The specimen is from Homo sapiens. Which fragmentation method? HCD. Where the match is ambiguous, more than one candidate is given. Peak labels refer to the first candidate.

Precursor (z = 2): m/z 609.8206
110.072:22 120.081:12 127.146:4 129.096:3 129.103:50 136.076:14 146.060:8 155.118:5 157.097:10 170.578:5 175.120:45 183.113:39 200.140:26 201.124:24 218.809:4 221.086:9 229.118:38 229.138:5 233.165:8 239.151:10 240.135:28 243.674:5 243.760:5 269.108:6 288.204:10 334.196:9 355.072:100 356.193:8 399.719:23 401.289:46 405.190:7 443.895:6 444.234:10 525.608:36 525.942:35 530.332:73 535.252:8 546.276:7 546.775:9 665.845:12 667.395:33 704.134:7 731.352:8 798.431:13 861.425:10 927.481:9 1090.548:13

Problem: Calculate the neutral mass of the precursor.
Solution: Computed: 1217.627 Da. Method: (m/z − 1.00728) × 2.

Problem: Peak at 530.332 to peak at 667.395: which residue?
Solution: The gap amounts to 137.063; the matching residue is histidine (H) at residue mass 137.059.

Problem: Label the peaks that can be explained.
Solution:
- 110.072: immonium H
- 136.076: immonium Y
- 175.120: y1+
- 288.204: y2+
- 334.196: y5++
- 399.719: y6++
- 401.289: y3+
- 530.332: y4+
- 667.395: y5+
- 798.431: y6+
- 927.481: y7+
- 1090.548: y8+

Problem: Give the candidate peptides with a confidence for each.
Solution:
1) KYEMHELLR [0.99]

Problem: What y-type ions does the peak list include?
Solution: y1, y2, y3, y4, y5, y6, y7 and y8.

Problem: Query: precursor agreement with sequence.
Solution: The calculated m/z equals 609.8186; accordingly, the error equals +3.3 ppm.